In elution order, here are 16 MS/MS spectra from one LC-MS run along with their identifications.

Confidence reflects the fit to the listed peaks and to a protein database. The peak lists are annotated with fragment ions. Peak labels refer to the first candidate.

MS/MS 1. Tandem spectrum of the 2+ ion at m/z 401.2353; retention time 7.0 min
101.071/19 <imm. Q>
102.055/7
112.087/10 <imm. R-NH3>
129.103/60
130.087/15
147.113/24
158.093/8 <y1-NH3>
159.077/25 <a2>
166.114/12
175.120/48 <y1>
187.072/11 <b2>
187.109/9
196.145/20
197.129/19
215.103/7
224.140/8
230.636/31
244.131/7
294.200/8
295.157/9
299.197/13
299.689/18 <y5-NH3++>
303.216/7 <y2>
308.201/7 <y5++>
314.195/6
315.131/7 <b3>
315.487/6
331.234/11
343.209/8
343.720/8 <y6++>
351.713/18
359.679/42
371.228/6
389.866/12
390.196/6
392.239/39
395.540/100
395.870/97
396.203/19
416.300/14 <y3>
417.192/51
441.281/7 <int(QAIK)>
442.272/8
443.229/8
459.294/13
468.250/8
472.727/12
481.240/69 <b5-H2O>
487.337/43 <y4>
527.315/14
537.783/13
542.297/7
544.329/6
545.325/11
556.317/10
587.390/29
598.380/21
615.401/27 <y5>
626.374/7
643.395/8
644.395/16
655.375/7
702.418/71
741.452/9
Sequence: DAQAIKR (0.99)
Precursor error: +7.0 ppm
Bond coverage: 6 of 6

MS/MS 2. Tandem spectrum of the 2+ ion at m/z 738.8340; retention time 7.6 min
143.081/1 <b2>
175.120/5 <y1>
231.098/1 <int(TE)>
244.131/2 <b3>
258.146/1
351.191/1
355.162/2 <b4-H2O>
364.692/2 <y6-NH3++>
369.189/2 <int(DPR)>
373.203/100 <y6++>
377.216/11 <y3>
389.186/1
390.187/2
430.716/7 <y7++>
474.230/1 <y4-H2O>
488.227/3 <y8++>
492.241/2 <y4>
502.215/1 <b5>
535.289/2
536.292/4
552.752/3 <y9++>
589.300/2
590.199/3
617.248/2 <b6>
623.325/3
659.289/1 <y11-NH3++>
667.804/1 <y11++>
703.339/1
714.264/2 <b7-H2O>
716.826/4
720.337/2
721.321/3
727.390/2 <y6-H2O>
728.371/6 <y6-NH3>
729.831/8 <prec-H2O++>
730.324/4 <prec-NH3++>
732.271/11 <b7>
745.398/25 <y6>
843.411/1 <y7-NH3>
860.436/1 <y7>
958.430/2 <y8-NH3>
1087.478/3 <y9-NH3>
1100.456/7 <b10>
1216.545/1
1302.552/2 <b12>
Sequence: AATEEDDPRDTTR (0.99)
Precursor error: +3.1 ppm
Bond coverage: 9 of 12

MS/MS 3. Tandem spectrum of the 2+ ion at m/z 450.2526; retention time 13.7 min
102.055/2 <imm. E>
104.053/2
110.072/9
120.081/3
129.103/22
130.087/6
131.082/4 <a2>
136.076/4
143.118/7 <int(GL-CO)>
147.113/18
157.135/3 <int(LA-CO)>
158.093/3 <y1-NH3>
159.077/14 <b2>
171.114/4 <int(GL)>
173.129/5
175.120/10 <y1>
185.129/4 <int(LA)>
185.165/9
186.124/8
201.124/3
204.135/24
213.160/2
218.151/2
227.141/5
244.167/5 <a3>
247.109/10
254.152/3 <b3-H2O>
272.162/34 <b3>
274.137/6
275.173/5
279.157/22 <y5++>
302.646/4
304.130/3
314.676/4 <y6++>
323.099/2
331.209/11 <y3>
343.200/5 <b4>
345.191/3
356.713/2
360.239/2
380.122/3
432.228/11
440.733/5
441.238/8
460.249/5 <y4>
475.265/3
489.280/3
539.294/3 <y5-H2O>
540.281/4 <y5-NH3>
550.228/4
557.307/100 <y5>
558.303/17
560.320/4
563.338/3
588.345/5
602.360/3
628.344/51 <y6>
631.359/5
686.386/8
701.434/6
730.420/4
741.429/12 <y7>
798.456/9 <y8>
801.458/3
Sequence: TGLAPEGVR (0.99)
Precursor error: +3.8 ppm
Bond coverage: 7 of 8

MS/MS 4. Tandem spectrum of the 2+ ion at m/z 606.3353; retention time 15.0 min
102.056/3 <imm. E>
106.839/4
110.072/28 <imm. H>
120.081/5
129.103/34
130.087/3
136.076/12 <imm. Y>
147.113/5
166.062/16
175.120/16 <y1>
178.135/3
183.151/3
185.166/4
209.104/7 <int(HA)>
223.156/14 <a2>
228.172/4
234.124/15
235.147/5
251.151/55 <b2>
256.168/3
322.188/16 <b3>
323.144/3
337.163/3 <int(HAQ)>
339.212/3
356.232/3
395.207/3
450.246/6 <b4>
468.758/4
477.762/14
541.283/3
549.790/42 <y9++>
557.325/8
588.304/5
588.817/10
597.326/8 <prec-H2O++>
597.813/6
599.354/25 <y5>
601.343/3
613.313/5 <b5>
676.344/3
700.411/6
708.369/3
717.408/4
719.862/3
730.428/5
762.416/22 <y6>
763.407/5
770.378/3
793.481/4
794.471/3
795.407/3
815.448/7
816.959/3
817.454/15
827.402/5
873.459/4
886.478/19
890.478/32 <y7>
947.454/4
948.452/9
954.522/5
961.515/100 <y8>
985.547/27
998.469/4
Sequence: LHAQYPVVER (0.99)
Precursor error: +8.4 ppm
Bond coverage: 6 of 9
Further peaks fit a co-eluting peptide: VKVADVNVVNR [z=2] - 228.172 b2; 601.343 y5; 700.411 y6; 886.478 y8; 985.547 y9

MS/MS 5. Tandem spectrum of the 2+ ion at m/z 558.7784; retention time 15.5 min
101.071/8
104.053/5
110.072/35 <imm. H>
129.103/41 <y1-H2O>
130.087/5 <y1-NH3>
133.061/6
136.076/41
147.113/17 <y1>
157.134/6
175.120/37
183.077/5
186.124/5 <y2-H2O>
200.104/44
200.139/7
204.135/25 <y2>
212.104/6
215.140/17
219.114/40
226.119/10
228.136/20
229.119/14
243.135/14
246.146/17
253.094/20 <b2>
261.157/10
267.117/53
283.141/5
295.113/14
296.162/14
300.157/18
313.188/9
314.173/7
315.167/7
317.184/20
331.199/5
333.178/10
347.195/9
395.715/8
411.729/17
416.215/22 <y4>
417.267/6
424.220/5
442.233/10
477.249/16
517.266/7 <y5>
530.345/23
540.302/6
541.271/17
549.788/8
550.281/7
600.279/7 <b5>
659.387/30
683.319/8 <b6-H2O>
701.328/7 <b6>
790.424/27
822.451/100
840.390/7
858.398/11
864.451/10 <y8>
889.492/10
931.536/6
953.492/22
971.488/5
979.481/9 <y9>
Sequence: HDSFLTPDGK (0.90)
Precursor error: +15.7 ppm
Bond coverage: 6 of 9

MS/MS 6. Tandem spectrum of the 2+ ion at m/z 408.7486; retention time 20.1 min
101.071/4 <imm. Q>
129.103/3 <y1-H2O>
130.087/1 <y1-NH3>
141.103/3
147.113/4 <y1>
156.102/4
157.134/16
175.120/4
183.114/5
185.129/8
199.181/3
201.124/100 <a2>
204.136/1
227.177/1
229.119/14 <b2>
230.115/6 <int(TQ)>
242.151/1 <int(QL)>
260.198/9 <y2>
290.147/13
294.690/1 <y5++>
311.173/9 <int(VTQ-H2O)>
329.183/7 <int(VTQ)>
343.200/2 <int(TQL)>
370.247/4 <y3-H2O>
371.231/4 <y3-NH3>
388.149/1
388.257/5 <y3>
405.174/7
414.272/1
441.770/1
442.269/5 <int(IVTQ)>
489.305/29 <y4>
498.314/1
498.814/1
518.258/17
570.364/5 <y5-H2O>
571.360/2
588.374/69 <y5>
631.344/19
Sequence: DIVTQLK (0.99)
Precursor error: +9.0 ppm
Bond coverage: 5 of 6

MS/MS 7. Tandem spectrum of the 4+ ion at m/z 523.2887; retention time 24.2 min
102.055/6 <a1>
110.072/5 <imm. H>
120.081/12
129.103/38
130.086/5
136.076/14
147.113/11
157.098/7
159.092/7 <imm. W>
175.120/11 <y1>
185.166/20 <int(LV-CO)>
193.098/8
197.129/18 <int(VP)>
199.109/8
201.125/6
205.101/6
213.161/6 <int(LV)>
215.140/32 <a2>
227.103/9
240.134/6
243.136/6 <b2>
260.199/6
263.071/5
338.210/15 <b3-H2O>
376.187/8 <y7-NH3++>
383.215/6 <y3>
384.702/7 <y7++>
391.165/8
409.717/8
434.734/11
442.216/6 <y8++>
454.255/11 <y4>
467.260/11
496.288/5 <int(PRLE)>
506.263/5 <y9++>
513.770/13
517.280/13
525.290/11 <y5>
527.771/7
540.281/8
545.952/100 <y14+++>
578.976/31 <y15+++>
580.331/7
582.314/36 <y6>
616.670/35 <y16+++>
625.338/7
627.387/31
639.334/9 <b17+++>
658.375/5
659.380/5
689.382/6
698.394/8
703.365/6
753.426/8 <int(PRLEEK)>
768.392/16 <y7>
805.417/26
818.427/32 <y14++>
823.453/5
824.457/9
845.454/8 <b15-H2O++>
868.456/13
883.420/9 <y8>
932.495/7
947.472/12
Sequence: EILVPRLEEKDWGAAHAR (0.99)
Precursor error: +9.0 ppm
Bond coverage: 11 of 17

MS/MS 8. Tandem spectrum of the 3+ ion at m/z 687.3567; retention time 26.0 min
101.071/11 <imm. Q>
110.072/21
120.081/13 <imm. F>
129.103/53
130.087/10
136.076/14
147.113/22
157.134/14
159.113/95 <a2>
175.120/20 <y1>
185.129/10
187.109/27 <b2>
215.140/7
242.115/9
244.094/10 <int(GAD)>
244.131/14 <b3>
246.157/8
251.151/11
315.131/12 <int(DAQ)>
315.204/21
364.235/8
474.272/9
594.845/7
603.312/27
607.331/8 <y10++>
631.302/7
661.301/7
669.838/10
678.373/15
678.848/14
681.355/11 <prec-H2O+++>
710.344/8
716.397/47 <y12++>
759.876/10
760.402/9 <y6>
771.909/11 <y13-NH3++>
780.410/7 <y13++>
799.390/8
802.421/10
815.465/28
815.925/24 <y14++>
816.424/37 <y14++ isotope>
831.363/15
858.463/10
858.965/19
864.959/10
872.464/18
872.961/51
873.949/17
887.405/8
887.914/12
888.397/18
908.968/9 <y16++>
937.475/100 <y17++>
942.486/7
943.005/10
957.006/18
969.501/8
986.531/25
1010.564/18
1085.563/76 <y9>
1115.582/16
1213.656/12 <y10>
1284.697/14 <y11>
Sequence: SVGADAQFAKPDLQQLSER (0.99)
Precursor error: +7.2 ppm
Bond coverage: 10 of 18

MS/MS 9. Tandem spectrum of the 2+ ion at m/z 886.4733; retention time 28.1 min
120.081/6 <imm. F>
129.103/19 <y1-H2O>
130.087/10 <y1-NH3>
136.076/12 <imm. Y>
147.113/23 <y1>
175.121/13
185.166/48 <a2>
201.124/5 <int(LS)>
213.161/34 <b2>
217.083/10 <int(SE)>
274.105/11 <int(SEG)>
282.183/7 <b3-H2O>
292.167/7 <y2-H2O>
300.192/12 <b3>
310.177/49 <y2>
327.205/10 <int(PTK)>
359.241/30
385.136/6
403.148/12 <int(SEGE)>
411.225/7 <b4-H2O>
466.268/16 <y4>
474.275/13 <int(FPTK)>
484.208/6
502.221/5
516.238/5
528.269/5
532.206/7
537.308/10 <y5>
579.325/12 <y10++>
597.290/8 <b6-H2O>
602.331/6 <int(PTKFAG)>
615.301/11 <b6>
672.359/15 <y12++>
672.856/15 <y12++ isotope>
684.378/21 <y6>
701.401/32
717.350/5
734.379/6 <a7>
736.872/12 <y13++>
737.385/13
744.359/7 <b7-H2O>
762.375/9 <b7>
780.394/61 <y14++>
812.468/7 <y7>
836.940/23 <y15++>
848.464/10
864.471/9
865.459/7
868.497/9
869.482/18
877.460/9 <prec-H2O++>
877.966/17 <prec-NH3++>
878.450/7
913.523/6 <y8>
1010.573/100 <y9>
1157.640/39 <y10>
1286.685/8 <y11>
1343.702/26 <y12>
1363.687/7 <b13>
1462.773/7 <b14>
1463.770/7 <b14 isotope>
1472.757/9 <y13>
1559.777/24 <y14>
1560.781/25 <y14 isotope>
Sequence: VLSEGEFPTKFAGVYK (0.99)
Precursor error: +7.2 ppm
Bond coverage: 15 of 15

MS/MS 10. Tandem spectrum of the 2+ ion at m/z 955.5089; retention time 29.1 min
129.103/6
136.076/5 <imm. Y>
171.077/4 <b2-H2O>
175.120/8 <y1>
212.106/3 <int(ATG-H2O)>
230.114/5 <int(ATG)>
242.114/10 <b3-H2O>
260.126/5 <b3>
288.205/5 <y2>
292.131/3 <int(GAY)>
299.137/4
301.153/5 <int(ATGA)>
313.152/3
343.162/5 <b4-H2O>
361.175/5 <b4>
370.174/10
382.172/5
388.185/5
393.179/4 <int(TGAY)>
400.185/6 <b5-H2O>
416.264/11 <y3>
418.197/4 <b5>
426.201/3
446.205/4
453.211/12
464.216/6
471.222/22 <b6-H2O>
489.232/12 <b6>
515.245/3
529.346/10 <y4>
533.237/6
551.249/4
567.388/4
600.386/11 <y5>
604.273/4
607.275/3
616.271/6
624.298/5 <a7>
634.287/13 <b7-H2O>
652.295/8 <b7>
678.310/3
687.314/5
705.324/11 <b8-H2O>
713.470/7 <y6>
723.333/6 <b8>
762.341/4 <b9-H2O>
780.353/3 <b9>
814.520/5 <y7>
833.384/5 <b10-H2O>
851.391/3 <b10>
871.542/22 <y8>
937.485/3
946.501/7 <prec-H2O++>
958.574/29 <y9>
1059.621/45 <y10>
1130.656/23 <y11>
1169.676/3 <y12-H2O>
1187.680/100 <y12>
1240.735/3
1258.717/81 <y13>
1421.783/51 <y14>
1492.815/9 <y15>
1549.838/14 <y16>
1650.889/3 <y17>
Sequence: TSATGAYAGATSGTLALQLR (0.99)
Precursor error: +6.7 ppm
Bond coverage: 17 of 19

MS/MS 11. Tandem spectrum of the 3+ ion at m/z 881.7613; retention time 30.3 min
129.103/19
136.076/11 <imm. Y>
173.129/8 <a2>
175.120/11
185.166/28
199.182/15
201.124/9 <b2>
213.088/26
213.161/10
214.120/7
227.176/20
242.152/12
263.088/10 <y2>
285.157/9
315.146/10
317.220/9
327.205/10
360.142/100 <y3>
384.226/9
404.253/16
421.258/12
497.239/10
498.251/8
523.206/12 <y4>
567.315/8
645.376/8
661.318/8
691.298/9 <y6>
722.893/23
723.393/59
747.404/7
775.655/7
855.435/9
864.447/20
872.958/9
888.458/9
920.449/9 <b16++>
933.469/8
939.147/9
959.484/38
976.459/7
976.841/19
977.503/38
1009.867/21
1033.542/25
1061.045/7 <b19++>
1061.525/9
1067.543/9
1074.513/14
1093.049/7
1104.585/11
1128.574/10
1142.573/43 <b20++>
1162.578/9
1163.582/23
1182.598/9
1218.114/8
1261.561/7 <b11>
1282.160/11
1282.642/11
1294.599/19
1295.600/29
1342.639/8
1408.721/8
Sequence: VTEEEEKMGLDLAEHKLPAYPDE (0.90)
Precursor error: +7.5 ppm
Bond coverage: 7 of 22

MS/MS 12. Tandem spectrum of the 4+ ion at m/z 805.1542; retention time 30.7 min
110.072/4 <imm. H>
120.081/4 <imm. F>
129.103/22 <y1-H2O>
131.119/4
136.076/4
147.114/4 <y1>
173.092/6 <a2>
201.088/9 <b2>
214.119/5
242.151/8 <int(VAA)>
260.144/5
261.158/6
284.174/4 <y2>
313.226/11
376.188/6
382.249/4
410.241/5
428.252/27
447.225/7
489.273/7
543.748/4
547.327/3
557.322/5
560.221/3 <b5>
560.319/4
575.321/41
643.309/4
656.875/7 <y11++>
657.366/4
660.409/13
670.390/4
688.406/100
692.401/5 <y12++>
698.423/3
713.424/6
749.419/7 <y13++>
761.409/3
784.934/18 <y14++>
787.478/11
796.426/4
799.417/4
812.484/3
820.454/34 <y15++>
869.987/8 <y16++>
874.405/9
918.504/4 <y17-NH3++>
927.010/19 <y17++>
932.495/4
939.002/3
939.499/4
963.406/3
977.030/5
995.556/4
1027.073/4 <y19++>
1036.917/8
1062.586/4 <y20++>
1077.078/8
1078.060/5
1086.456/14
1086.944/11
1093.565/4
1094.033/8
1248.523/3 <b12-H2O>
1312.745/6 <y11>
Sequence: AETEEMSNTTATVNVAANAPFSVDRLTLHK (0.90)
Precursor error: +4.8 ppm
Bond coverage: 13 of 29

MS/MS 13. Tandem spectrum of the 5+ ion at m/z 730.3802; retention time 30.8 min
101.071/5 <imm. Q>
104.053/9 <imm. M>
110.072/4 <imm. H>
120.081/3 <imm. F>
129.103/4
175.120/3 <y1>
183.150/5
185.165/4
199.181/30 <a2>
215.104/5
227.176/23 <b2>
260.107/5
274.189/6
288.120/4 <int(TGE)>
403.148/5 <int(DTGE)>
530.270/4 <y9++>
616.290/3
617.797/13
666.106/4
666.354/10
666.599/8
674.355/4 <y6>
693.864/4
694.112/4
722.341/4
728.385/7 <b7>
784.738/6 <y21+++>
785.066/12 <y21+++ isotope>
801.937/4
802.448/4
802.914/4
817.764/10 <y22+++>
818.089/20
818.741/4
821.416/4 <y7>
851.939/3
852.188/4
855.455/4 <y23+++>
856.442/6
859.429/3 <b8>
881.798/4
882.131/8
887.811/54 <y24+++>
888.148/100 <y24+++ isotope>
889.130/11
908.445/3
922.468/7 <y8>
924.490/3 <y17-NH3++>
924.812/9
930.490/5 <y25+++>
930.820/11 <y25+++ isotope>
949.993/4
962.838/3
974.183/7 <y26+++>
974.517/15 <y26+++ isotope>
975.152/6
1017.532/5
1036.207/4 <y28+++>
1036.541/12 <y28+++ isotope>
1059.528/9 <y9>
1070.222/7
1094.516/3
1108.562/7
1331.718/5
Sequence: ILVDTGEMQPIVSEDREKALGGHIHTFEEGLAR (0.90)
Precursor error: +6.4 ppm
Bond coverage: 13 of 32

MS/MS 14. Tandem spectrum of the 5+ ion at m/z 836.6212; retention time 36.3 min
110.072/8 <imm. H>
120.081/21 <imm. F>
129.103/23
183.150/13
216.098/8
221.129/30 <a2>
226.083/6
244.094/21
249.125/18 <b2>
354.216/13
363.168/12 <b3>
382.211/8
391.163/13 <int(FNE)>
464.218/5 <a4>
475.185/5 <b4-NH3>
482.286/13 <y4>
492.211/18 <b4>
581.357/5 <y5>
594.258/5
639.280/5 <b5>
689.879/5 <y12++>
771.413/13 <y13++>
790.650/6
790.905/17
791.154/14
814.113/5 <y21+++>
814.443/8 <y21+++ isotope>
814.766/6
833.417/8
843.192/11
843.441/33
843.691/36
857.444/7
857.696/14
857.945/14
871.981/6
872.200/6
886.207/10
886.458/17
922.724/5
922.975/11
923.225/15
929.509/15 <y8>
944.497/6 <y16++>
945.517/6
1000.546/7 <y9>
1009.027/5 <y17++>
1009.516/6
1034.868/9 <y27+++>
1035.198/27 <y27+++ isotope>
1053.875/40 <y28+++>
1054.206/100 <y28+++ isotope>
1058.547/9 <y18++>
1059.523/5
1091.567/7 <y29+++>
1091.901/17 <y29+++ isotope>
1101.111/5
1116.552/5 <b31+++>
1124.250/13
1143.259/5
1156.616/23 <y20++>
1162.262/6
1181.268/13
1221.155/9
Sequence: TFNEFGGGPIGGDDDFIKPVVEFQAYHQLAPNHVLHGR (0.99)
Precursor error: +7.1 ppm
Bond coverage: 19 of 37

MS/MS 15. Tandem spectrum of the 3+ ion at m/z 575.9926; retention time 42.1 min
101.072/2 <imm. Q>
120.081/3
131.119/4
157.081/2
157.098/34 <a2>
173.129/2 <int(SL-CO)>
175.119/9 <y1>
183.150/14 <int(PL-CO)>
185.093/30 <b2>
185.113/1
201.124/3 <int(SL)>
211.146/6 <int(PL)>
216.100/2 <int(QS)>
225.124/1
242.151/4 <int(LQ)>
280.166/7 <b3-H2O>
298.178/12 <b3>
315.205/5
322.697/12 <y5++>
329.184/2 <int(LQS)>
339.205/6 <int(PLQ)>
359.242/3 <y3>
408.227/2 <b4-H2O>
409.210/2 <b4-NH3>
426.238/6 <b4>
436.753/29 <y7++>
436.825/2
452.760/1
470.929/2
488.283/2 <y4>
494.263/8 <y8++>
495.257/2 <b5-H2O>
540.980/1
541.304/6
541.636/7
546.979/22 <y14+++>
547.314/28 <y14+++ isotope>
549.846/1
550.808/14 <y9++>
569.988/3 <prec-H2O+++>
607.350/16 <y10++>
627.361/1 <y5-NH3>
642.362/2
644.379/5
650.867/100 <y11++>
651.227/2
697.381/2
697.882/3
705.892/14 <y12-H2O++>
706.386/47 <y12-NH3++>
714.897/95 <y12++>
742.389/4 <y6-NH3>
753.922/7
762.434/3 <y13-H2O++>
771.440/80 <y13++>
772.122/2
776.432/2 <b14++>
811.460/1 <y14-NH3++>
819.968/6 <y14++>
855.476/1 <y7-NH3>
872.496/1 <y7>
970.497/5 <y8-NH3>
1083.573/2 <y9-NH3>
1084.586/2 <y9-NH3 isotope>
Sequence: SPLQSLLDIDRELAR (0.99)
Precursor error: +8.0 ppm
Bond coverage: 12 of 14

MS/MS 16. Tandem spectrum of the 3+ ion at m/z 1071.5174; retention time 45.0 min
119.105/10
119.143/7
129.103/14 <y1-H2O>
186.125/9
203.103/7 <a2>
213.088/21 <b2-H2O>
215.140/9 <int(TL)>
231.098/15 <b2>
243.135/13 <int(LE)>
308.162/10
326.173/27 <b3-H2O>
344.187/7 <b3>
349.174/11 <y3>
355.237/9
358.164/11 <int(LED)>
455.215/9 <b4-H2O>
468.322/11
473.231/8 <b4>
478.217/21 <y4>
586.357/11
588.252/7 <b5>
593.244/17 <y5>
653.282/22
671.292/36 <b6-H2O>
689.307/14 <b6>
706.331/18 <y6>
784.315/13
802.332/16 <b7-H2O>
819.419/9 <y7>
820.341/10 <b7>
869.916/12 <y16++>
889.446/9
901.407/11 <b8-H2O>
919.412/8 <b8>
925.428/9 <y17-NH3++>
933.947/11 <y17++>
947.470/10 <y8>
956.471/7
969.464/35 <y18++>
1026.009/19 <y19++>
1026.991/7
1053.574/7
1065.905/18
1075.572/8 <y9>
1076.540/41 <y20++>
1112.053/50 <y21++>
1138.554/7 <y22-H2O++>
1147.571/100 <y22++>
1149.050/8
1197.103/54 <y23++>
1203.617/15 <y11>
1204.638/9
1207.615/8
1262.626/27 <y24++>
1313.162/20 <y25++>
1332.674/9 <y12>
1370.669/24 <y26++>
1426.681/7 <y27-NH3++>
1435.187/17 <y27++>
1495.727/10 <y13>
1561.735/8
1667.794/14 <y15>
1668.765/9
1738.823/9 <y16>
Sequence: ETLEDTMVAATLAQAGDYEGAKQILDESDK (0.99)
Precursor error: +7.0 ppm
Bond coverage: 24 of 29
Further peaks fit a co-eluting peptide: AAVILISDGEANVGMDPVTAAK [z=2] - 355.237 b4; 468.322 b5; 586.357 y6; 889.446 y9; 1561.735 y16

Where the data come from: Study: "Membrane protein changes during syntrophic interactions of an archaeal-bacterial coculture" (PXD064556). The study's record names Nitratidesulfovibrio vulgaris str. Hildenborough and Methanococcus maripaludis S2. Enzyme used for proteolysis: trypsin. Precursors were fragmented using HCD; instrument: Orbitrap Exploris 480.